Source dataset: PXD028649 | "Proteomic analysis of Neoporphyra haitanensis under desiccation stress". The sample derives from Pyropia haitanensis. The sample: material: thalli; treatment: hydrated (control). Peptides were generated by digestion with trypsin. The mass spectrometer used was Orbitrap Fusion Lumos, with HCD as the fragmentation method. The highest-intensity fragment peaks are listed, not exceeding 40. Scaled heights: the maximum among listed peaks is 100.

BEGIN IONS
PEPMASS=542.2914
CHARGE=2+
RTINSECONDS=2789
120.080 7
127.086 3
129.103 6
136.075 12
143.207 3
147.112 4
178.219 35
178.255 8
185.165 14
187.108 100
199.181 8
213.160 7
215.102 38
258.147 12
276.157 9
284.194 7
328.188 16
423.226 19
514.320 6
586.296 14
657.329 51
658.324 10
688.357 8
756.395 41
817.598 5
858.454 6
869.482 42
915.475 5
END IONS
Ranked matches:
1. DVLVAYFEK (near certain)
Theoretical neutral mass: 1082.5648 Da; Matched intensity: 79%; Bonds covered: 7 of 8; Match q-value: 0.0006; Source protein: Uncharacterized protein (I4F81_007946, A0ACC3C5Y5); Protein positions: 731-739; Stretches of unproven order: D1-V2
Annotation:
120.080,immonium F
129.103,y(1)-18
136.075,immonium Y
147.112,y(1)
185.165,int VL-28
187.108,a(2)
213.160,int VL
215.102,b(2)
258.147,y(2)-18
276.157,y(2)
328.188,b(3)
423.226,y(3)
586.296,y(4)
657.329,y(5)
756.395,y(6)
869.482,y(7)